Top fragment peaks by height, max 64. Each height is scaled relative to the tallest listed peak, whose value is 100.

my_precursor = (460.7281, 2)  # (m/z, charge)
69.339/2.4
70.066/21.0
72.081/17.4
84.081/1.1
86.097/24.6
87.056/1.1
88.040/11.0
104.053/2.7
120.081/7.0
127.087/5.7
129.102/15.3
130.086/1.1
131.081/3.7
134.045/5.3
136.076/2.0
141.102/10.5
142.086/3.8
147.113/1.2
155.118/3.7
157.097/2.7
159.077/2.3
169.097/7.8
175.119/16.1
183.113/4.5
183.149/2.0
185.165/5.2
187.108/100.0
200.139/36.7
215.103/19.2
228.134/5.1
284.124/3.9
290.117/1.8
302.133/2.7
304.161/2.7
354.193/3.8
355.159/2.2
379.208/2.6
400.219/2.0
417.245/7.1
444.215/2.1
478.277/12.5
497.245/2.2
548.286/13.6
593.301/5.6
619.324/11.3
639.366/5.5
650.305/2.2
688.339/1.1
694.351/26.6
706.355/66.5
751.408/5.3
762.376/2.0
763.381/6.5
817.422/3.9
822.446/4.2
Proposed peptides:
1) DVSAMIER (very high, 99%)
PTMs: none
Precursor mass error: -1.8 ppm
Matched intensity: 58%
Bonds covered: 6 of 7
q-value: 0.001
Termini: one end was not made by the enzyme
Ion assignments: {"a2": 187.108, "y6": 706.355, "imm L/I": 86.097, "b2": 215.103, "imm V": 72.081, "y1": 175.119, "y4": 548.286, "y5": 619.324, "a1": 88.040, "y3": 417.245, "b3-18": 284.124, "int. SA-28": 131.081, "y2": 304.161, "imm M": 104.053, "b3": 302.133, "int. SA": 159.077, "b4-18": 355.159, "y3-17": 400.219, "int. SAM": 290.117, "y6-18": 688.339}

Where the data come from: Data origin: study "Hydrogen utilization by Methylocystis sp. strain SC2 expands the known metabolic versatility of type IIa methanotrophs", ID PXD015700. Biological source: Methylocystis hydrogenophila. The sample: strain: SC2; material: cells. The digestion used trypsin. Data acquired on Q Exactive.